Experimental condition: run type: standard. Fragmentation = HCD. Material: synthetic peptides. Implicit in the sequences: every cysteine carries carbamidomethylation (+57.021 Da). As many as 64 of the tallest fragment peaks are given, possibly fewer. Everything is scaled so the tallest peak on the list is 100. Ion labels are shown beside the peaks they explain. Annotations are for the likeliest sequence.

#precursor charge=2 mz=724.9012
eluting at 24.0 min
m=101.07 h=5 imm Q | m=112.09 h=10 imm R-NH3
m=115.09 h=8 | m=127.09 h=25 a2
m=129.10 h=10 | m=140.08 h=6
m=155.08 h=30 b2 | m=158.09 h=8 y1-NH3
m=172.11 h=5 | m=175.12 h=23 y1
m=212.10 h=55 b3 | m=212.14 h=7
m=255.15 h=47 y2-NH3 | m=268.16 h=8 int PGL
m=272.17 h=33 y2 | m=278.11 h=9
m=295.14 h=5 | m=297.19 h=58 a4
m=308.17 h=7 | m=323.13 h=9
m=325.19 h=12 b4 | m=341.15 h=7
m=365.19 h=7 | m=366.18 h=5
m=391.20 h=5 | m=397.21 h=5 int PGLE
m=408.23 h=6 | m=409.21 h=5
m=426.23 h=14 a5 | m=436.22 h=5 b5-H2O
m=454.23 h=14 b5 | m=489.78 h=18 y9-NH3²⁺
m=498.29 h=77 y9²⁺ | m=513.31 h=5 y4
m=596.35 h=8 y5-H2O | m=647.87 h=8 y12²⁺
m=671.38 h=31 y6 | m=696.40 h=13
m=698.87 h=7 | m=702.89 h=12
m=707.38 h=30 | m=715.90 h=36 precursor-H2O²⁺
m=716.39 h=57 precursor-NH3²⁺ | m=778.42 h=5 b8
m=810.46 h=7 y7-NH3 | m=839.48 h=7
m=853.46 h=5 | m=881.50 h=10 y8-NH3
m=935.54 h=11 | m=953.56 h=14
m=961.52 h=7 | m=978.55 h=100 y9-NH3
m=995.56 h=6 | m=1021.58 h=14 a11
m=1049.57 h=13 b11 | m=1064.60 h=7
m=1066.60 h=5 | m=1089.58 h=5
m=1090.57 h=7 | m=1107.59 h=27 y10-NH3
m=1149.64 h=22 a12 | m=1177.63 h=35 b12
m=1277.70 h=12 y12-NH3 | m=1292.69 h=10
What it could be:
* GPGLEPARGTLQPR (99%)
PTMs: none
Theoretical neutral mass: 1447.7896 Da
Precursor error: -1.2 ppm
Explained intensity: 77%
Bond coverage: 9 of 13
Measured neutral mass: 1447.788 Da